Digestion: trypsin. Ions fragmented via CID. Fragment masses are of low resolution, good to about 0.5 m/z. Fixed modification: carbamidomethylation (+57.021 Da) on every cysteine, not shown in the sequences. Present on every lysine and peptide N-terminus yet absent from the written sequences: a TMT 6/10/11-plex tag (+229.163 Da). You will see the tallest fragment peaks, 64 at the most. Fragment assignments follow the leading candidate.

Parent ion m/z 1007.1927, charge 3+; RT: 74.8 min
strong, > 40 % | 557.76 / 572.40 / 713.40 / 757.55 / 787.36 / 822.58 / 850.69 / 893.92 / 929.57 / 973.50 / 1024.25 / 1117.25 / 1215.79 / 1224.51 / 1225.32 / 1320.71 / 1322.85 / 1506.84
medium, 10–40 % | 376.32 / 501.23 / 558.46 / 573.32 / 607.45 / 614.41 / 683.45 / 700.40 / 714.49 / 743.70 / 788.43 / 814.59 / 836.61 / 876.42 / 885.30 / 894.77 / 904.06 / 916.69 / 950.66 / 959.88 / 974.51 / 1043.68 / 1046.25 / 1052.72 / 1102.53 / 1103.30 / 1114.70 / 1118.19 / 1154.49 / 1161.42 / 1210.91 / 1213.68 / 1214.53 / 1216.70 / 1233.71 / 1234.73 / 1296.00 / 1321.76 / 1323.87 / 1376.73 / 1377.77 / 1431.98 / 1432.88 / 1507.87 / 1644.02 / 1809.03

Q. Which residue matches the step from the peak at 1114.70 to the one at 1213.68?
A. The two peaks differ by 98.98; this matches valine (V), residue mass 99.07.

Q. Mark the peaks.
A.
- 572.40: y3+
- 757.55: b12++
- 1117.25: b18++
- 1320.71: y10+
- 1215.79: b20-H2O++
- 1024.25: b16++
- 893.92: b14++
- 850.69: b13++
- 787.36: y5+
- 713.40: b5+
- 1224.51: b20++
- 973.50: y7+
- 1322.85: b22++
- 1506.84: y11+
- 929.57: b7+
- 822.58: y12++
- 1213.68: b10+
- 1321.76: y10+ M+1
- 950.66: b15-H2O++
- 1376.73: b11+
- 376.32: y1+
- 1377.77: b11+ M+1
- 1233.71: y9+
- 1507.87: y11+ M+1
- 1046.25: y16++
- 1102.53: y8+
- 1214.53: b10+ M+1
- 501.23: b3+
- 1114.70: b9+
- 904.06: y13++
- 974.51: y7+ M+1
- 607.45: b10++
- 814.59: b6+
- 700.40: y4+
- 573.32: y3+ M+1
- 614.41: b4+
- 1296.00: y21++
- 1154.49: y18++
- 683.45: y4-NH3+
- 714.49: b5+ M+1
- 1043.68: b8+ or b17-H2O++
- 788.43: y5+ M+1
- 1052.72: b17++
- 1234.73: y9+ M+1
- 959.88: b15++

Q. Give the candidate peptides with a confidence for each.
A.
- TVALVTDNAVYHWSMEGESQPVK 0.99

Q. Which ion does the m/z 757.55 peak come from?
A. The m/z 757.55 peak is b12++, meaning the first 12 residues (TVALVTDNAVYH), charge 2+.

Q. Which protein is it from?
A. Clathrin heavy chain 1 (CLTC, Q00610, Homo sapiens), residues 118 to 140 (shared; other genes: 2).

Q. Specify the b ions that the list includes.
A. b3, b4, b5, b6, b7, b9, b10, b11, b12, b13, b14, b15, b16, b17, b18, b20 and b22.